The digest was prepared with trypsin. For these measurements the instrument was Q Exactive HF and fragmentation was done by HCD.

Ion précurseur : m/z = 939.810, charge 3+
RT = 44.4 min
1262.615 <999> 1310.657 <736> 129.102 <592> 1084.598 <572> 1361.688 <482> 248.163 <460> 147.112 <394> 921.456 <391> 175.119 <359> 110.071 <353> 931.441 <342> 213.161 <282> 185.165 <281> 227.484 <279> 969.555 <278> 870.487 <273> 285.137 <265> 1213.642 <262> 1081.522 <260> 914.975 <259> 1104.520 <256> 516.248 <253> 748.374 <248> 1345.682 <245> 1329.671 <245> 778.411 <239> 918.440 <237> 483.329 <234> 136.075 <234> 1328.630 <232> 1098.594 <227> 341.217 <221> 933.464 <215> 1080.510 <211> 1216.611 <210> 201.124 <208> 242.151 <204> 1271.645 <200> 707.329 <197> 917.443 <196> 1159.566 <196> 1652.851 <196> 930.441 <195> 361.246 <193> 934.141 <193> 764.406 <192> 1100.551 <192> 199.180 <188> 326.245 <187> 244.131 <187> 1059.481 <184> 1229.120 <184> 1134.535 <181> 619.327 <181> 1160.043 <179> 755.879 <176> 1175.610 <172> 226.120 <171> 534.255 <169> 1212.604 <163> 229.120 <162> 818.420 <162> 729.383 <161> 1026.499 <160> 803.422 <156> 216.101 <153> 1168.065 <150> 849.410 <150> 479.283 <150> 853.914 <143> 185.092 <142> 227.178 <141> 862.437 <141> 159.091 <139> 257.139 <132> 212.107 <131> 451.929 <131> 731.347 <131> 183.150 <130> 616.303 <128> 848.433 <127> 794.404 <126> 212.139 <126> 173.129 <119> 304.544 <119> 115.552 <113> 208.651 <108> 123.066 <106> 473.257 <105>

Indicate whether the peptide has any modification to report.
Yes. On the peptide: carbamidomethylation on C6.

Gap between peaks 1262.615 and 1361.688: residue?
A gap of 99.073 fits valine (V), residue mass 99.068.

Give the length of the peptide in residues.
24 residues long.

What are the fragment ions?
y1+ at 147.112, y2+ at 248.163, y3+ at 361.246, y5+ at 619.327, y6+ at 748.374, y11+ at 1262.615, y12+ at 1361.688, y20++ at 1168.065, b4+ at 483.329, b7+ at 870.487, b8+ at 969.555, b9+ at 1098.594, b10+ at 1213.642, b11+ at 1328.630, b13++ at 778.411, b16++ at 914.975, y1-H2O+ at 129.102, y4-NH3+ at 473.257, y6-NH3+ at 731.347, y14-NH3++ at 794.404, b11-H2O+ at 1310.657, b15-H2O++ at 848.433, precursor-NH3+++ at 934.141

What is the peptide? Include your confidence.
KLQIQC(cam)VVEDDKVGTDQLEEEITK 99%